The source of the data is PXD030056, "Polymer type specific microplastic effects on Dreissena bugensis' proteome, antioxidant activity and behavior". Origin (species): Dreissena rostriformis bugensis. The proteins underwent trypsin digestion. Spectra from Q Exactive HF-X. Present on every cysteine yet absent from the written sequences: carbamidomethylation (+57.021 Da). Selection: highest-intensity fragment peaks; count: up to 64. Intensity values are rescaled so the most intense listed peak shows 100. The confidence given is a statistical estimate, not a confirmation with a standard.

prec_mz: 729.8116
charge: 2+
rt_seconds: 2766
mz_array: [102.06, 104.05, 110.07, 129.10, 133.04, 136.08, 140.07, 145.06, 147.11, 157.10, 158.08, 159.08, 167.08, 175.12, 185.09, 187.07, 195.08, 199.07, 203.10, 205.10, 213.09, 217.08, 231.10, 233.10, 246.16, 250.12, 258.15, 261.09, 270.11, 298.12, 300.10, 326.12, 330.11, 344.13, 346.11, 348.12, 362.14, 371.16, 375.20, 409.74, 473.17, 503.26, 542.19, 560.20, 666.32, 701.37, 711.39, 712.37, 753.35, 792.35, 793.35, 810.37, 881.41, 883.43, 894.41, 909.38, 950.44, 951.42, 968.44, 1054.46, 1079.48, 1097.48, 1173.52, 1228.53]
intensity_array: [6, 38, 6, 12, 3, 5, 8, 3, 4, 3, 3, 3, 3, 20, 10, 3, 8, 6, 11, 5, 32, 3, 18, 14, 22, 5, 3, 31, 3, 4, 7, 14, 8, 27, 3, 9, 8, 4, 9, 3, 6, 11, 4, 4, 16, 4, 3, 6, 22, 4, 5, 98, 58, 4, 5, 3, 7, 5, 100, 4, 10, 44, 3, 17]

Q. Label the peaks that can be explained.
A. 968.44 -> y9, 810.37 -> y7, 881.41 -> y8, 1097.48 -> y10, 104.05 -> imm M, 213.09 -> b2-H2O, 261.09 -> internal ME, 344.13 -> b3-H2O, 246.16 -> y2, 753.35 -> y6, 175.12 -> y1, 231.10 -> b2, 1228.53 -> y11, 666.32 -> y5, 233.10 -> internal TM, 203.10 -> a2, 503.26 -> y4, 1079.48 -> y10-H2O, 348.12 -> internal MES, 375.20 -> y3, 362.14 -> b3, 330.11 -> internal MES-H2O, 950.44 -> y9-H2O, 102.06 -> a1, 199.07 -> internal ES-H2O, 473.17 -> b4-H2O, 205.10 -> internal TM-CO, 951.42 -> y9-NH3, 793.35 -> y7-NH3, 136.08 -> imm Y, 560.20 -> b5-H2O, 217.08 -> internal ES, 159.08 -> internal SA, 145.06 -> internal GS

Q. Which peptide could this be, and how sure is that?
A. ETMESAGSYQEAR
Probability correct: 0.99

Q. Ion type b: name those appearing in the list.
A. b2 and b3.

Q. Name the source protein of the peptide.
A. Acid ceramidase (DPMN_112154, A0A9D4QQL8, Dreissena polymorpha), residues 244 to 256 (other genes whose proteins hold it: 1).

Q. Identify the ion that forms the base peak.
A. m/z 968.44 = y9; the last 9 residues (SAGSYQEAR), charge 1+.